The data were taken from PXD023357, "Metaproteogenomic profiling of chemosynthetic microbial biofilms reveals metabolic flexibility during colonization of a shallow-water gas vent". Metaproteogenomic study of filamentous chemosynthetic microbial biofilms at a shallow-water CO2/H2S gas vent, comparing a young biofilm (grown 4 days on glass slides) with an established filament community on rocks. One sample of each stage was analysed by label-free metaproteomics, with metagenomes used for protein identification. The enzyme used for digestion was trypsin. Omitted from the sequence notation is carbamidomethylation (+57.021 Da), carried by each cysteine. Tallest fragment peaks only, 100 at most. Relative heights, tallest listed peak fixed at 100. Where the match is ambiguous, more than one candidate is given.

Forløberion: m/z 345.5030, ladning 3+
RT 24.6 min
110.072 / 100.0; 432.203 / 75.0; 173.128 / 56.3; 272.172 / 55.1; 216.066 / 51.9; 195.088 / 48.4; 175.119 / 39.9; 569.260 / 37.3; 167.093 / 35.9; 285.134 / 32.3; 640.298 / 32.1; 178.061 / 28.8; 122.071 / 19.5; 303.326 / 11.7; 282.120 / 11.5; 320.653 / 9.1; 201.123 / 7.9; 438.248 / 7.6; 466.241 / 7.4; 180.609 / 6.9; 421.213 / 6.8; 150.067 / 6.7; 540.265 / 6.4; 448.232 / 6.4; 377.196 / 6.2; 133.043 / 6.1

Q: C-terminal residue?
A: Residue: arginine (R).

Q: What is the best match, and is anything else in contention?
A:
#1 GHSIAHCPR | confident, 99%

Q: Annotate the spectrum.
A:
immonium H	110.072
immonium C(cam)	133.043
a(2)	167.093
SI-CO internal	173.128
y(1)	175.119
b(2)	195.088
SI internal	201.123
y(2)	272.172
b(3)	282.120
y(4)²⁺	285.134
y(5)²⁺	320.653
y(6)²⁺	377.196
y(3)	432.203
a(5)	438.248
b(5)-H2O	448.232
b(5)	466.241
y(4)	569.260
y(5)	640.298

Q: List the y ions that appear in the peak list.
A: y1, y2, y3, y4, y5 and y6.

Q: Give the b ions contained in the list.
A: b2, b3 and b5.

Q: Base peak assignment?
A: The peak at m/z 110.072 comes from immonium H, that is, the immonium ion of histidine.